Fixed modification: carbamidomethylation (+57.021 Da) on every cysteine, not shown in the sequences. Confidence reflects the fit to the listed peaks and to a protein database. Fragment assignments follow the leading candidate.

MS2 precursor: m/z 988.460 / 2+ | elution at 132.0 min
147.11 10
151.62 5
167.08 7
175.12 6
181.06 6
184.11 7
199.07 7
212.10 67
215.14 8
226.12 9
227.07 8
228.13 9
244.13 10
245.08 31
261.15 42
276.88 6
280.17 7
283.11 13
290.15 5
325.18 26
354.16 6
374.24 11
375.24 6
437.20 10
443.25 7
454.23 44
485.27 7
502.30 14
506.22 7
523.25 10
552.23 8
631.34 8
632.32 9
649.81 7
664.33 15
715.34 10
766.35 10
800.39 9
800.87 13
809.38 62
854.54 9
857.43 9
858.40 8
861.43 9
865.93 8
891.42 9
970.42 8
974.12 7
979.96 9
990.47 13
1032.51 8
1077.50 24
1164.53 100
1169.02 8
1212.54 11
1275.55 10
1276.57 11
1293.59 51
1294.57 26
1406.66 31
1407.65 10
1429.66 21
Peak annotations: y1 +K 147.11 | y2 +N 261.15 | y3 +I 374.24 | y4 +Q 502.30 | y5 +E 631.34 | y7 +ET 861.43 | y8 +E 990.47 | y9 +S 1077.50 | y10 +S 1164.53 | y11 +E 1293.59 | y12 +L 1406.66 | y14 2+ +PN 809.38 | y15 2+ +L 865.93 | b2 +ED 245.08 | y2-NH3 244.13 | y4-NH3 485.27 | y11-H2O 1275.55 | y11-NH3 1276.57 | y14-H2O 2+ 800.39 | y14-NH3 2+ 800.87 | b2-H2O 227.07 | b4-H2O 437.20 | b5-NH3 552.23 | b6-H2O 664.33 | int. PN-CO 184.11 | int. PN 212.10 | int. NL 228.13 | int. LPN 325.18 | int. PNLE 454.23
Possible peptides:
1. EDLPNLESSEETEQINK at M+1 (0.90)
Calculated mass: 1973.9066 Da; Bonds covered: 13 of 16; Protein match: Vacuolar protein sorting-associated protein 35 (VPS35, Q96QK1); Observed mass: 1974.905 Da (M+1 peak); Order taken from the database: E1-D2, P4-N5, E11-T12

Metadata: Sample from Homo sapiens. Conditions of this sample: material: glioblastoma cell line cells. Peptides were fragmented with HCD.